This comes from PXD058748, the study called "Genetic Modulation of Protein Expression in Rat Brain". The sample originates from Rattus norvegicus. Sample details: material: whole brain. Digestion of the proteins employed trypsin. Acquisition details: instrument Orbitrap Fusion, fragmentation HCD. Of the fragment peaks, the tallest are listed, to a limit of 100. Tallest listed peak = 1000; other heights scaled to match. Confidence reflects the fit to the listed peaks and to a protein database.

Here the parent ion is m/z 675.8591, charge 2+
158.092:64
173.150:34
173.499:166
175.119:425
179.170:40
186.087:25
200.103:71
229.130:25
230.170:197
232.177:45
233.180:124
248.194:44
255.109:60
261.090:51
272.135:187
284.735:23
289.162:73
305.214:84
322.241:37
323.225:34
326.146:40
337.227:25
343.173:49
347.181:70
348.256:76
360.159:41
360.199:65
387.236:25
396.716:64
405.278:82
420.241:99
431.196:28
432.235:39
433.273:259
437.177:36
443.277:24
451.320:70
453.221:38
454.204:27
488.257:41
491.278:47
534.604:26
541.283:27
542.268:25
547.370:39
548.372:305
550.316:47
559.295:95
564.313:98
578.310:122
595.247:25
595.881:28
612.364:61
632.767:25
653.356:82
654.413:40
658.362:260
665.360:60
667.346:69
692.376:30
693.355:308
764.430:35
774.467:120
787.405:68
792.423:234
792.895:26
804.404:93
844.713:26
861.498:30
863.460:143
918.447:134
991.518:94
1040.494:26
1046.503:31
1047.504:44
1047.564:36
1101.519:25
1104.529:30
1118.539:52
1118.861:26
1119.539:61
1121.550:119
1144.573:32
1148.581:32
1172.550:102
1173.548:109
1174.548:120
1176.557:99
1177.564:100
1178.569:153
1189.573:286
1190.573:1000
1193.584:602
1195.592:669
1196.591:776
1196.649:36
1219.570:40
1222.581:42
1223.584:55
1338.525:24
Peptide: (tmtpro)-QMEVAQANR [99%]
Mods: a TMTpro tag on the N-terminus | Chemical formula: C49[13C]7H96N16[15N]2O18S | Calculated mass: 1349.7046 Da | Explained intensity: 29% | Bond coverage: 8 of 8 | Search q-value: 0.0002 | Observed mass: 1349.704 Da
Fragment matches: y(1) (175.119), b(3) (693.355), y(6) (658.362), b(1) (433.273), b(4) (792.423), y(2)-NH3 (272.135), b(5) (863.460), y(8) (918.447), b(2) (564.313), y(5) (559.295), b(6) (991.518), cleaved tag (305.214), a(1) (405.278), y(2) (289.162), parent-NH3 2+ (667.346), y(7) (787.405), y(3) (360.199), y(1)-NH3 (158.092), a(3) (665.360), y(3)-NH3 (343.173), internal-MEV (360.159), y(4) (488.257), a(4) (764.430), internal-MEVA (431.196), y(5)-NH3 (542.268)